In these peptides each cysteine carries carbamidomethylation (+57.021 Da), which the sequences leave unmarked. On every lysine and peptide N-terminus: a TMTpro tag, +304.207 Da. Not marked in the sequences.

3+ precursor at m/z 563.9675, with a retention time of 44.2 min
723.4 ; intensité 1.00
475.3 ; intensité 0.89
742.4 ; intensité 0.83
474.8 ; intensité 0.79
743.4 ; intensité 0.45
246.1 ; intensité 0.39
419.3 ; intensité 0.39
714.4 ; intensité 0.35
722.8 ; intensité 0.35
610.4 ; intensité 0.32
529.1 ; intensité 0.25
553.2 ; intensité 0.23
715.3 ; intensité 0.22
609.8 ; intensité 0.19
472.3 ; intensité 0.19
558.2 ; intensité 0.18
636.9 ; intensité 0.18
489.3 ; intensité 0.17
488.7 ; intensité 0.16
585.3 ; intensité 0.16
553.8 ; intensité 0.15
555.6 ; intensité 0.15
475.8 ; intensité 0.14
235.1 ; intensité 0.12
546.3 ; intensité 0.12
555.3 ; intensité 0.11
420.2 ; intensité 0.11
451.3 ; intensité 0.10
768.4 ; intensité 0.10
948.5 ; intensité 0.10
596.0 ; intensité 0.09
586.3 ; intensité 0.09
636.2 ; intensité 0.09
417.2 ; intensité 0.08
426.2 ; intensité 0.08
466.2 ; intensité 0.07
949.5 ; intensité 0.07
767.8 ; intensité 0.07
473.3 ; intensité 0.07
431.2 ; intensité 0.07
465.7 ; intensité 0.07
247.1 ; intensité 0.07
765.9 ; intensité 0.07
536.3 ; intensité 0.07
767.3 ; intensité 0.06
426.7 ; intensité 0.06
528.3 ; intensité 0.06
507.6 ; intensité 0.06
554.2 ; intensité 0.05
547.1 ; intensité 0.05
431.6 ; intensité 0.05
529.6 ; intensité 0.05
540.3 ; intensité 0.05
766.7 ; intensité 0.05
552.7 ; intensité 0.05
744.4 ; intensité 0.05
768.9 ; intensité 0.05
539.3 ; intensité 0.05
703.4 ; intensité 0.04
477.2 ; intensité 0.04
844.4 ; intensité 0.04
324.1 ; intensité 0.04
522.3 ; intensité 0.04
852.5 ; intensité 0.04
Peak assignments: 246.1 is y2, 417.2 is y7-H2O 2+, 419.3 is b1, 420.2 is b1 iso1, 426.2 is y7 2+, 472.3 is y4, 473.3 is y4 iso1, 474.8 is y8 2+, 488.7 is b6 2+, 539.3 is y9 2+, 553.2 is b7 2+, 558.2 is p-H2O 3+, 585.3 is y5, 609.8 is b8 2+, 636.2 is y11 2+, 714.4 is y6, 722.8 is b10 2+, 742.4 is b4, 743.4 is b4 iso1, 948.5 is y8, 949.5 is y8 iso1
Proposed peptides:
- NPPEPHELPEAR, probability 99%
Modifications: only the fixed ones; Monoisotopic mass: 1688.8807 Da; Precursor mass error: -0.0 ppm; Share of listed intensity explained: 48%; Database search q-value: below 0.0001; Observed mass: 1688.881 Da; Residues whose order the peaks leave open: P9-E10, A11-R12

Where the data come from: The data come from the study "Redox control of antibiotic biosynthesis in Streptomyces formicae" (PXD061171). This sample is of Streptomyces formicae origin. Protease for the digest: trypsin. Note that the data were acquired on Orbitrap Eclipse with CID fragmentation. Fragment masses are of low resolution, good to about 0.5 m/z.